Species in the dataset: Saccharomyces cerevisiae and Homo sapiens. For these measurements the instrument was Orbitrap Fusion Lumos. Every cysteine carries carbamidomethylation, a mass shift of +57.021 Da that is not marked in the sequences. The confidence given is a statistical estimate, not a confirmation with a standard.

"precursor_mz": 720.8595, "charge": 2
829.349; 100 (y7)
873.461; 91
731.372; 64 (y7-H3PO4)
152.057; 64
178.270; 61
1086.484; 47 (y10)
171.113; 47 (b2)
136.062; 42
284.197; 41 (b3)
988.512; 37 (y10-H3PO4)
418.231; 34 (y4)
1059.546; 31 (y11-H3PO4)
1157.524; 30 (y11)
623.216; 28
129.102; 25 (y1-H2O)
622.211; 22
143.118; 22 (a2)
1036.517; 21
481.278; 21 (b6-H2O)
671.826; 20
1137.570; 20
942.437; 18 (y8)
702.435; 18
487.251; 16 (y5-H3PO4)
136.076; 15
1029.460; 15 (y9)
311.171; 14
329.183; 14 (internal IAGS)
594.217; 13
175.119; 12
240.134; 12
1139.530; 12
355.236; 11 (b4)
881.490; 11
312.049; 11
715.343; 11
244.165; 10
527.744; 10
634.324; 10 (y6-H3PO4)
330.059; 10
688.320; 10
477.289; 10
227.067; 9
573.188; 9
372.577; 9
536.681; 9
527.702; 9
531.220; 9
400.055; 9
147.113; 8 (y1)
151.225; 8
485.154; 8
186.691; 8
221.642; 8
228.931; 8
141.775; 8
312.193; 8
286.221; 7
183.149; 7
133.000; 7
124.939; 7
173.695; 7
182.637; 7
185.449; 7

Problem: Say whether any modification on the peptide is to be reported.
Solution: Reportable modification: yes; phosphorylation on S10.

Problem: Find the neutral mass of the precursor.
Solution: 1439.704 Da [(m/z − 1.00728) × 2].

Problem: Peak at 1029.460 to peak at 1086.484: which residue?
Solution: gap=57.024; residue=glycine (G); residue mass=57.021

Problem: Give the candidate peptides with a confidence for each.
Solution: {"AVIAGSLPFS(ph)PSSK": "95%"}

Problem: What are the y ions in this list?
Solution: y1, y4, y7, y8, y9, y10 and y11.

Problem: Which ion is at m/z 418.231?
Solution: Peak at m/z 418.231, assigned y4: the last 4 residues (PSSK), charge 1+.

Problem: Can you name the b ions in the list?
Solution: b2, b3 and b4.

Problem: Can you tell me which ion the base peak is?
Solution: The peak at m/z 829.349 is assigned to y7, which represents the last 7 residues (PFSPSSK), charge 1+.